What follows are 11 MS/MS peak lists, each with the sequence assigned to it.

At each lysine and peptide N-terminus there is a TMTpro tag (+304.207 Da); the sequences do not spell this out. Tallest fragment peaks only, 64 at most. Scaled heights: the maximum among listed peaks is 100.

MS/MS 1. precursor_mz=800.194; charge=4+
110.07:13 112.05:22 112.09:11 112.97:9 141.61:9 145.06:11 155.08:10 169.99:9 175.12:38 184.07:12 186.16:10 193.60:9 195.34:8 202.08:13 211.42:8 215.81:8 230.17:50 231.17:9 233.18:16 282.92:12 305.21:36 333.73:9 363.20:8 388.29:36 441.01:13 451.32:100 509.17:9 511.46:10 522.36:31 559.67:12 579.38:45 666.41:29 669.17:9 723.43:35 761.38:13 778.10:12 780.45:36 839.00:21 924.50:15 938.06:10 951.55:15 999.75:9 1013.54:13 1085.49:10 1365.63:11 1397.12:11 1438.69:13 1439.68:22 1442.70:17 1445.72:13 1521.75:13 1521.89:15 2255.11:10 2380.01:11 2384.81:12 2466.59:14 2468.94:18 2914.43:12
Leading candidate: FKCEKQPGAGGGGGSGSGGSGAK, probability 90%
Protein match: Hepatocyte nuclear factor 3-alpha (FOXA1, P55317)
Taxon: Homo sapiens
Fragment annotation: 451.32 is y1+; 522.36 is y2+; 579.38 is y3+; 666.41 is y4+; 723.43 is y5+; 780.45 is y6+; 924.50 is y8+; 1521.75 is y17+; 761.38 is y17++; 839.00 is b6++; 559.67 is b6+++; 951.55 is b9++; 184.07 is internal GGS-H2O; 202.08 is internal GGS; 305.21 is intact tag

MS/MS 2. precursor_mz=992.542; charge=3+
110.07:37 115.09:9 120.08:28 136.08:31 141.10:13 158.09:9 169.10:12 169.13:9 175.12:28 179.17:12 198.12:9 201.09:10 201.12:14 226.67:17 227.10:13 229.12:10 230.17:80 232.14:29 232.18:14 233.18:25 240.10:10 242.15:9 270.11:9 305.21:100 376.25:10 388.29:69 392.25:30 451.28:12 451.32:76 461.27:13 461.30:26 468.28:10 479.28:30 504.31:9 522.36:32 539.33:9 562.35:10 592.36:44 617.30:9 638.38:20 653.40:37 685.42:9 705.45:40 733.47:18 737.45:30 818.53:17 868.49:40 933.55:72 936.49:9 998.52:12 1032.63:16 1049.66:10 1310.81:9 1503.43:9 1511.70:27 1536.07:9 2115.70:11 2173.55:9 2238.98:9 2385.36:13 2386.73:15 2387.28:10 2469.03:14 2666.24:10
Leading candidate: SSILLDVKPWDDETDMAK, probability 99%
Protein match: Elongation factor 1-beta (EEF1B2, P24534)
Taxon: Homo sapiens
Fragment annotation: 451.32 is y1+; 522.36 is y2+; 653.40 is y3+; 998.52 is y6+; 1511.70 is y10+; 392.25 is b1+; 479.28 is b2+; 592.36 is b3+; 705.45 is b4+; 818.53 is b5+; 933.55 is b6+; 1032.63 is b7+; 461.27 is b2-H2O+; 451.28 is a2+; 305.21 is intact tag

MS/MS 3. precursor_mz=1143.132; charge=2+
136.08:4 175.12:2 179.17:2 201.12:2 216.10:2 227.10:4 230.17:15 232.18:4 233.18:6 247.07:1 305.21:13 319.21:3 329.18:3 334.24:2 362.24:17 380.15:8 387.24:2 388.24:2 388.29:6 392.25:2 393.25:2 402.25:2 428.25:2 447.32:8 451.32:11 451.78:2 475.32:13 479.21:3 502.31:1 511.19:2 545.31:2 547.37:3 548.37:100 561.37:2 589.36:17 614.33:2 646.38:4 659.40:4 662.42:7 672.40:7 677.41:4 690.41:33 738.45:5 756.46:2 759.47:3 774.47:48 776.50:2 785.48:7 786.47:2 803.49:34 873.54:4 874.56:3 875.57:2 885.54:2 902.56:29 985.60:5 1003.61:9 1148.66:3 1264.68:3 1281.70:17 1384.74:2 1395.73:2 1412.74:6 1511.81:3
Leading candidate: GINTLVTYDMVPEPK, probability 99%
Protein match: Cytochrome c oxidase subunit 5A, mitochondrial (COX5A, P20674)
Taxon: Homo sapiens
Fragment annotation: 451.32 is y1+; 548.37 is y2+; 677.41 is y3+; 774.47 is y4+; 873.54 is y5+; 362.24 is b1+; 475.32 is b2+; 589.36 is b3+; 690.41 is b4+; 803.49 is b5+; 902.56 is b6+; 1003.61 is b7+; 1281.70 is b9+; 1412.74 is b10+; 1511.81 is b11+; 659.40 is y3-H2O+; 756.46 is y4-H2O+; 672.40 is b4-H2O+; 785.48 is b5-H2O+; 786.47 is b5-NH3+; 885.54 is b6-NH3+; 985.60 is b7-H2O+; 1148.66 is b8-H2O+; 1264.68 is b9-NH3+; 334.24 is a1+; 447.32 is a2+; 561.37 is a3+; 662.42 is a4+; 1384.74 is a10+; 201.12 is internal VT; 216.10 is internal NT; 227.10 is internal PE; 247.07 is internal DM; 329.18 is internal INT; 380.15 is internal TYD; 428.25 is internal NTLV; 479.21 is internal VTYD; 511.19 is internal TYDM; 136.08 is imm(Y); 305.21 is intact tag

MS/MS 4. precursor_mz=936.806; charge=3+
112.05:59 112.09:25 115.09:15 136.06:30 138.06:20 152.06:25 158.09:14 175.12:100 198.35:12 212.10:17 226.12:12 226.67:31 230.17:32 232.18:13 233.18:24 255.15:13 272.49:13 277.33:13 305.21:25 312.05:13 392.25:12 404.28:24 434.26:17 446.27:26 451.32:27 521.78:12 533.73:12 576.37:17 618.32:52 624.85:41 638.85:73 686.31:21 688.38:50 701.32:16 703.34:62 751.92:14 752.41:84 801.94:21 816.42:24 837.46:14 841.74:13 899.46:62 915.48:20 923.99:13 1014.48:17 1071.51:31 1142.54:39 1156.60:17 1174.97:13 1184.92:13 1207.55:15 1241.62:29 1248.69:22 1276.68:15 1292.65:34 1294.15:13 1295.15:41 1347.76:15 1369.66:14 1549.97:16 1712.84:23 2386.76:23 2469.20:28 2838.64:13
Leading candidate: EIRESTGAQVQVAGDM[Oxidation]LPNSTER, probability 90%
Fragment annotation: 175.12 is y1+; 703.34 is y6+; 816.42 is y7+; 434.26 is b1+; 1276.68 is b9+; 638.85 is b9++; 688.38 is b10++; 752.41 is b11++; 801.94 is b12++; 837.46 is b13++; 158.09 is y1-NH3+; 686.31 is y6-NH3+; 899.46 is y8-CH4SO+; 1014.48 is y9-CH4SO+; 1071.51 is y10-CH4SO+; 1142.54 is y11-CH4SO+; 1241.62 is y12-CH4SO+; 1369.66 is y13-CH4SO+; 1248.69 is a9+; 915.48 is precursor-CH4SO+++; 112.09 is imm(R-NH3); 305.21 is intact tag

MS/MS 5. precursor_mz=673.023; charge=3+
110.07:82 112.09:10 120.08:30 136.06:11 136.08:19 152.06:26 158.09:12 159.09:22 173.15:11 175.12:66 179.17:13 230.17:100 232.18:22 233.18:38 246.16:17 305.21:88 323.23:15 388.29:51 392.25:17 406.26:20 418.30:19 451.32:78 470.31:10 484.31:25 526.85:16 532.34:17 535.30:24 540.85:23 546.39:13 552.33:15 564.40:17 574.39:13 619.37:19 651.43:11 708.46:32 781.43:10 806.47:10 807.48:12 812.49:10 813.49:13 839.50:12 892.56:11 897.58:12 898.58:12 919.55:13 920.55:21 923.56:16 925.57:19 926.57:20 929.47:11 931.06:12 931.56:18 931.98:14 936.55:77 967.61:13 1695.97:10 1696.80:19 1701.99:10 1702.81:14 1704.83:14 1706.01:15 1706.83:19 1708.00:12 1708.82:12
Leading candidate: SLNWEEMEKSR, probability 90%
Protein match: Proteasome assembly chaperone 2 (PSMG2, Q969U7)
Taxon: Homo sapiens
Fragment annotation: 175.12 is y1+; 392.25 is b1+; 619.37 is b3+; 158.09 is y1-NH3+; 806.47 is y4-NH3+; 112.09 is imm(R-NH3); 159.09 is imm(W); 305.21 is intact tag

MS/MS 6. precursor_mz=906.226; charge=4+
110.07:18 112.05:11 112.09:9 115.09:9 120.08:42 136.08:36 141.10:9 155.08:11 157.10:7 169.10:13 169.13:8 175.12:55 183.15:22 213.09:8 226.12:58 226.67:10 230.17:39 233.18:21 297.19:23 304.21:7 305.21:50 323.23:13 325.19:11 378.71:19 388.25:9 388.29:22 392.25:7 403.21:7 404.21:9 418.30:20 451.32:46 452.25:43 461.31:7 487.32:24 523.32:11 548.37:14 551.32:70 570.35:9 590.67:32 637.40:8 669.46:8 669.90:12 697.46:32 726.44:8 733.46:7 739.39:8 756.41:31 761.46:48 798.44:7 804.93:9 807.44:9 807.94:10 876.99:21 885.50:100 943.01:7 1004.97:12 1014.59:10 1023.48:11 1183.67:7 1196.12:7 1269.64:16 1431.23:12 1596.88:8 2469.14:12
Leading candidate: M[Oxidation]VPIPAGVFTMGTDDPQIKQDGEAPARR, probability 90%
Protein match: Formylglycine-generating enzyme (SUMF1, Q8NBK3)
Taxon: Homo sapiens
Fragment annotation: 175.12 is y1+; 570.35 is y5+; 756.41 is y7+; 378.71 is y7++; 885.50 is y13++; 590.67 is y13+++; 943.01 is y14++; 1431.23 is y24++; 452.25 is b1+; 551.32 is b2+; 761.46 is b4+; 739.39 is y7-NH3+; 876.99 is y13-NH3++; 487.32 is b2-CH4SO+; 697.46 is b4-CH4SO+; 523.32 is a2+; 733.46 is a4+; 141.10 is internal PA-CO; 157.10 is internal GV; 169.10 is internal PA; 213.09 is internal DP; 226.12 is internal PQ; 325.19 is internal PAGV; 1014.59 is internal PQIKQD; 112.09 is imm(R-NH3); 120.08 is imm(F); 305.21 is intact tag

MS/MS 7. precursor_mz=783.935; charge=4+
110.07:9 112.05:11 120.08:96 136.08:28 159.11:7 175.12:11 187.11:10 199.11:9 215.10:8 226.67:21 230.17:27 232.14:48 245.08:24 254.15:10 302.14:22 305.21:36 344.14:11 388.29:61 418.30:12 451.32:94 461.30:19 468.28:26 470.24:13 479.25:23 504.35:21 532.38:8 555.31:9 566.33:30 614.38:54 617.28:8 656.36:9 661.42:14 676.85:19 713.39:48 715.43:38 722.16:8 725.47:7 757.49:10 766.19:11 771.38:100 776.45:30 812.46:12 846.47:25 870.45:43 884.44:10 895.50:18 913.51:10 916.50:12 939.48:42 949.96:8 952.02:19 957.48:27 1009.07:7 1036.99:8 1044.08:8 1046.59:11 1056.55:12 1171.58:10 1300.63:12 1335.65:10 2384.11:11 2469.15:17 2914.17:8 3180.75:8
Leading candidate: YSTDVSVDEVKALASLMTYK, probability 99%
Fragment annotation: 451.32 is y1+; 614.38 is y2+; 715.43 is y3+; 846.47 is y4+; 1046.59 is y6+; 468.28 is b1+; 555.31 is b2+; 656.36 is b3+; 771.38 is b4+; 870.45 is b5+; 957.48 is b6+; 1056.55 is b7+; 1171.58 is b8+; 1300.63 is b9+; 916.50 is b11++; 952.02 is b12++; 1044.08 is b14++; 939.48 is b6-H2O+; 159.11 is internal VS-CO; 187.11 is internal VS; 215.10 is internal DV; 245.08 is internal DE; 302.14 is internal DVS; 344.14 is internal VDE; 504.35 is internal KA; 532.38 is internal VK; 661.42 is internal EVK; 776.45 is internal DEVK; 136.08 is imm(Y); 305.21 is intact tag

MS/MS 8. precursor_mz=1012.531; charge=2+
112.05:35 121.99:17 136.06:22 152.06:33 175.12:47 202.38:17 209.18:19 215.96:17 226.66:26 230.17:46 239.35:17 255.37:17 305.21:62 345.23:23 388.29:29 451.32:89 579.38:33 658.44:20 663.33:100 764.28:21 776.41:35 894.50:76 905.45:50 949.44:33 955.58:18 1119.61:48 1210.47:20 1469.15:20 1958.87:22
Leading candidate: DQDLEPGAPSMGAK, probability 90%
Protein match: Bifunctional glutamate/proline--tRNA ligase (EPRS1, P07814)
Taxon: Homo sapiens
Fragment annotation: 451.32 is y1+; 579.38 is y3+; 894.50 is y6+; 1119.61 is y9+; 663.33 is b3+; 776.41 is b4+; 905.45 is b5+; 305.21 is intact tag

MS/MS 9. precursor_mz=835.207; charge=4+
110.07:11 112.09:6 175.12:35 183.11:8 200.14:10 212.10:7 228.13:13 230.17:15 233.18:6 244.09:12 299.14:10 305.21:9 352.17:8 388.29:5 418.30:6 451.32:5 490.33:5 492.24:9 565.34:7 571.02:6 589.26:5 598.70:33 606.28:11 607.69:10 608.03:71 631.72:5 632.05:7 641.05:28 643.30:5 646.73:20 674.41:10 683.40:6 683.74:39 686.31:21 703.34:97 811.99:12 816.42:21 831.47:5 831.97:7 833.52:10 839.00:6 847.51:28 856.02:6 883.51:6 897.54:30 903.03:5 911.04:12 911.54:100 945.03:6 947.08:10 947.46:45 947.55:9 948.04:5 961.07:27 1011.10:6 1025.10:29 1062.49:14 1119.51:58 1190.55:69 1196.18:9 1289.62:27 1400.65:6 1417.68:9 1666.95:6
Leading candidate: IKEIRESTGAQVQVAGDMLPNSTER, probability 99%
Fragment annotation: 175.12 is y1+; 492.24 is y4+; 606.28 is y5+; 703.34 is y6+; 352.17 is y6++; 816.42 is y7+; 947.46 is y8+; 1062.49 is y9+; 1119.51 is y10+; 1190.55 is y11+; 1289.62 is y12+; 1417.68 is y13+; 418.30 is b1+; 490.33 is b3++; 811.99 is b9++; 847.51 is b10++; 565.34 is b10+++; 911.54 is b11++; 608.03 is b11+++; 961.07 is b12++; 641.05 is b12+++; 1025.10 is b13++; 683.74 is b13+++; 1196.18 is b17++; 589.26 is y5-NH3+; 686.31 is y6-NH3+; 1400.65 is y13-NH3+; 839.00 is b10-NH3++; 903.03 is b11-NH3++; 200.14 is internal QV-CO; 212.10 is internal PN; 228.13 is internal QV; 244.09 is internal AGD; 299.14 is internal PNS; 112.09 is imm(R-NH3); 305.21 is intact tag

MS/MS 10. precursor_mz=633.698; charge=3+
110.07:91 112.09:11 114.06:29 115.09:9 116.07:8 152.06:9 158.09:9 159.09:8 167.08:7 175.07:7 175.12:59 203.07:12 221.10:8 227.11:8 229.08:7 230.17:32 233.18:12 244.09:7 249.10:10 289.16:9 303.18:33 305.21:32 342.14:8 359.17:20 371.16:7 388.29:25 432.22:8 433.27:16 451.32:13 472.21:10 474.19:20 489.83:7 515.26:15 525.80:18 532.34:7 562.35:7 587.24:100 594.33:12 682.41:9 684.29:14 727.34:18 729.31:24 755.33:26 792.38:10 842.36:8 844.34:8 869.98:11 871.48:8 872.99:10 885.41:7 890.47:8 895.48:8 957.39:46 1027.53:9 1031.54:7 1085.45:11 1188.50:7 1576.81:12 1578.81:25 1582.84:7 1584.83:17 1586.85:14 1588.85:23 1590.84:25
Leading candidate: QLKEQQMVMR, probability 90%
Fragment annotation: 175.12 is y1+; 792.38 is y6+; 433.27 is b1+; 489.83 is b3++; 682.41 is b6++; 158.09 is y1-NH3+; 112.09 is imm(R-NH3); 305.21 is intact tag

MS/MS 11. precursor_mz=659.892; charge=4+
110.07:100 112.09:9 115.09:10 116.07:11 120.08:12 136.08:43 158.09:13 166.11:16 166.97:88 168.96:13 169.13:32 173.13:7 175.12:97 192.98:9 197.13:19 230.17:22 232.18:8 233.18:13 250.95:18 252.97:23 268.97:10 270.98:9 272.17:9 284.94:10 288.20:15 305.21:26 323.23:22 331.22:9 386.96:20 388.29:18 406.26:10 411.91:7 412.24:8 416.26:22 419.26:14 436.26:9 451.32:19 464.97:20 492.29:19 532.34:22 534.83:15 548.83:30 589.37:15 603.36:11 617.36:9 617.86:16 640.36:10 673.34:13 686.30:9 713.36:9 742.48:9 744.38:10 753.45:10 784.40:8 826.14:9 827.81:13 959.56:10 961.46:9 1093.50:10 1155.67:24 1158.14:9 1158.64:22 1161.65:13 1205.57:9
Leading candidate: MTLKNREPVQLETLSIR, probability 90%
Protein match: Small nuclear ribonucleoprotein Sm D1 (SNRPD1, P62314)
Taxon: Homo sapiens
Fragment annotation: 175.12 is y1+; 288.20 is y2+; 589.37 is y5+; 959.56 is y8+; 1155.67 is y10+; 436.26 is b1+; 158.09 is y1-NH3+; 112.09 is imm(R-NH3); 305.21 is intact tag

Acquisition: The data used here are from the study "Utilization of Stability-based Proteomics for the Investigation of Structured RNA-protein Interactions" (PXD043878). Sample: Homo sapiens. LNCaP nuclear lysates treated with RNA ligands; SPROX, TPP or triple helix pulldown; iFASP digestion, TMT 16-plex labelling, offline C18 cleanup; LC-MS/MS on Orbitrap Exploris 480. Sample conditions: strain: LNCaP; material: nuclear lysate. The protease used was trypsin. MS2 spectra: HCD, acquired on Orbitrap Exploris 480.